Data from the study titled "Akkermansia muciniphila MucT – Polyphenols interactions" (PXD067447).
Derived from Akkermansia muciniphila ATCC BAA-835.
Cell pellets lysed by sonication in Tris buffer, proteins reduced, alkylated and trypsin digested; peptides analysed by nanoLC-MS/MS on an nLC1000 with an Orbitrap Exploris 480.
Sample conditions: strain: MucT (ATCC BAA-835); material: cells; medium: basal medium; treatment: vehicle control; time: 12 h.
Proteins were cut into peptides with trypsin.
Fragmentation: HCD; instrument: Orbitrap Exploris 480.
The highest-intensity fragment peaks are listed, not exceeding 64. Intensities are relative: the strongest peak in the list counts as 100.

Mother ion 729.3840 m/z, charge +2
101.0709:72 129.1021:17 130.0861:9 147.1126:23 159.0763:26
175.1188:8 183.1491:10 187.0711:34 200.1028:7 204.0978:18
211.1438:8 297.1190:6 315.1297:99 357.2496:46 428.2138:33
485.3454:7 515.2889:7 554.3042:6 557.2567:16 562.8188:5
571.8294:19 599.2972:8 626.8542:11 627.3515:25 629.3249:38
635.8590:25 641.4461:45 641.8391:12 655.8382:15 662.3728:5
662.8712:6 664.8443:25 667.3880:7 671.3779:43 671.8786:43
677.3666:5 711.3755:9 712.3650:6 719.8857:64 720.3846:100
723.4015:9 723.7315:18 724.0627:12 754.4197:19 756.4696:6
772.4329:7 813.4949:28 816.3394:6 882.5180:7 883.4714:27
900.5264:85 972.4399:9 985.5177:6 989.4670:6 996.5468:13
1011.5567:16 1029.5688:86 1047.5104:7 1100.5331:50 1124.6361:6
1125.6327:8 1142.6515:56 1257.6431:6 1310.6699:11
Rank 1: SLPLADDEEKGKR
Match confidence: highly likely
Modifications: none | Chemical formula: C61H104N18O23 | Calculated mass: 1456.7522 Da | Matched intensity: 11% | Bonds covered: 3 of 12 | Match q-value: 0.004 | Protein match: Acyltransferase 3 domain-containing protein (Amuc_1390, B2UKU1) | Location: 2-14 | Species: Akkermansia muciniphila | Order not fixed by the main ion series: S1-L2, P3-L4, A5-K12
Fragment matches:
101.0709:72 [n/a] 129.1021:17 [n/a] 130.0861:9 [n/a] 147.1126:23 [n/a] 159.0763:26 [n/a]
175.1188:8 [y1] 183.1491:10 [n/a] 187.0711:34 [n/a] 200.1028:7 [n/a] 204.0978:18 [n/a]
211.1438:8 [n/a] 297.1190:6 [n/a] 315.1297:99 [n/a] 357.2496:46 [n/a] 428.2138:33 [n/a]
485.3454:7 [n/a] 515.2889:7 [n/a] 554.3042:6 [n/a] 557.2567:16 [n/a] 562.8188:5 [n/a]
571.8294:19 [n/a] 599.2972:8 [n/a] 626.8542:11 [n/a] 627.3515:25 [n/a] 629.3249:38 [y11 2+]
635.8590:25 [n/a] 641.4461:45 [n/a] 641.8391:12 [n/a] 655.8382:15 [n/a] 662.3728:5 [n/a]
662.8712:6 [n/a] 664.8443:25 [n/a] 667.3880:7 [n/a] 671.3779:43 [n/a] 671.8786:43 [n/a]
677.3666:5 [n/a] 711.3755:9 [n/a] 712.3650:6 [n/a] 719.8857:64 [n/a] 720.3846:100 [prec-H2O 2+]
723.4015:9 [n/a] 723.7315:18 [n/a] 724.0627:12 [n/a] 754.4197:19 [n/a] 756.4696:6 [n/a]
772.4329:7 [n/a] 813.4949:28 [n/a] 816.3394:6 [n/a] 882.5180:7 [n/a] 883.4714:27 [n/a]
900.5264:85 [n/a] 972.4399:9 [n/a] 985.5177:6 [n/a] 989.4670:6 [n/a] 996.5468:13 [n/a]
1011.5567:16 [n/a] 1029.5688:86 [n/a] 1047.5104:7 [y9] 1100.5331:50 [n/a] 1124.6361:6 [n/a]
1125.6327:8 [n/a] 1142.6515:56 [n/a] 1257.6431:6 [y11] 1310.6699:11 [n/a]